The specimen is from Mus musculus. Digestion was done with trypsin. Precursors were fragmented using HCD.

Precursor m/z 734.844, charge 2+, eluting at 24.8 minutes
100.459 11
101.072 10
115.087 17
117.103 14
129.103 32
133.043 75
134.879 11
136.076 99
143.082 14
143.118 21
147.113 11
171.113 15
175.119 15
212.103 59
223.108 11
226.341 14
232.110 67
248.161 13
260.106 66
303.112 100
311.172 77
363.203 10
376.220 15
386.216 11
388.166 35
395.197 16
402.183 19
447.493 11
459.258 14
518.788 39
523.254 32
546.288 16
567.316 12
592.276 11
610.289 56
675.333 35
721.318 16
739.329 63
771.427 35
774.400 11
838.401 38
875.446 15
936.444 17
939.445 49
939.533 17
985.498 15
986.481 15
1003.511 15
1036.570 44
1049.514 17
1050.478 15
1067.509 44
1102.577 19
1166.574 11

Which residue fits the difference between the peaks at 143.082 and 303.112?
The two peaks differ by 160.030; this matches cysteine (C) with carbamidomethylation, residue mass 160.031.

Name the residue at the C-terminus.
Lysine (K)

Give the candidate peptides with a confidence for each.
[+43.0058]-VC[+57.0215]VQTVESGAM[+15.9949]TK
Chance of being right: 0.90

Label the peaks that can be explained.
147.113	y1 +K
248.161	y2 +T
395.197	y3 +M[+15.9949]
523.254	y5 +GA
610.289	y6 +S
739.329	y7 +E
838.401	y8 +V
939.445	y9 +T
1067.509	y10 +Q
1166.574	y11 +V
143.082	b1 +[+43.0058]-V
303.112	b2 +C[+57.0215]
402.183	b3 +V
129.103	y1-H2O
459.258	y5-CH4SO
546.288	y6-CH4SO
592.276	y6-H2O
675.333	y7-CH4SO
721.318	y7-H2O
774.400	y8-CH4SO
875.446	y9-CH4SO
1003.511	y10-CH4SO
1050.478	y10-NH3
1102.577	y11-CH4SO
115.087	a1
388.166	internal-C[+57.0215]VQ
101.072	immonium Q
133.043	immonium C(cam)

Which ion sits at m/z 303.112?
m/z 303.112 represents b2, namely the first 2 residues (VC), charge 1+.

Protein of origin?
Isocitrate dehydrogenase [NADP], mitochondrial (Idh2, P54071), residues 401 to 413.